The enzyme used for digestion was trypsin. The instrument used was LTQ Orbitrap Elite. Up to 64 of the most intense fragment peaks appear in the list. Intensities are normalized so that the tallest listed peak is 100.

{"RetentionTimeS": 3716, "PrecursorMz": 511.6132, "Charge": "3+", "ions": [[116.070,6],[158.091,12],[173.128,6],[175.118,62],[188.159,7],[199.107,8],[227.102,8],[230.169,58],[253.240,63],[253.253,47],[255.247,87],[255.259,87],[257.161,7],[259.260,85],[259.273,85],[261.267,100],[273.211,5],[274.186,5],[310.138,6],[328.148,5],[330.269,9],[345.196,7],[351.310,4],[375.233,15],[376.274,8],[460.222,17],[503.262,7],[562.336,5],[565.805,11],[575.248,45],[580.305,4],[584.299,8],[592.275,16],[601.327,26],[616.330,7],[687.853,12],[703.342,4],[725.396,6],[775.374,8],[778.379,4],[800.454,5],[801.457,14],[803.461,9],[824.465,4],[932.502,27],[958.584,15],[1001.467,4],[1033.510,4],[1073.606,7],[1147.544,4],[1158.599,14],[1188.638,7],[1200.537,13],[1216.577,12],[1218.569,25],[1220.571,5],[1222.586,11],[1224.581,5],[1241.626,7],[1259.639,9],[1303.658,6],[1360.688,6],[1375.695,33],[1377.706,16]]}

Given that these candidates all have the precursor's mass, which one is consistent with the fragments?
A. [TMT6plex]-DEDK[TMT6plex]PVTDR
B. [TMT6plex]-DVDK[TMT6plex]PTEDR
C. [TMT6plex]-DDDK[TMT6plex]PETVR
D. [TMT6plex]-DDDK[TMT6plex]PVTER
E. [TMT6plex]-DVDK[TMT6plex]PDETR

[TMT6plex]-DDDK[TMT6plex]PETVR, option C.

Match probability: 99%
Peaks accounted for:
175.12 y1
230.17 cleaved tag
575.25 b3
932.50 b4
601.33 y5
460.22 b2
958.58 y6
375.23 y3
1158.60 b6
158.09 y1-NH3
1259.64 b7
584.30 y5-NH3
1241.63 b7-H2O
1188.64 y8
257.16 y2-NH3
345.20 b1
1073.61 y7
310.14 int PET-H2O
328.15 int PET
274.19 y2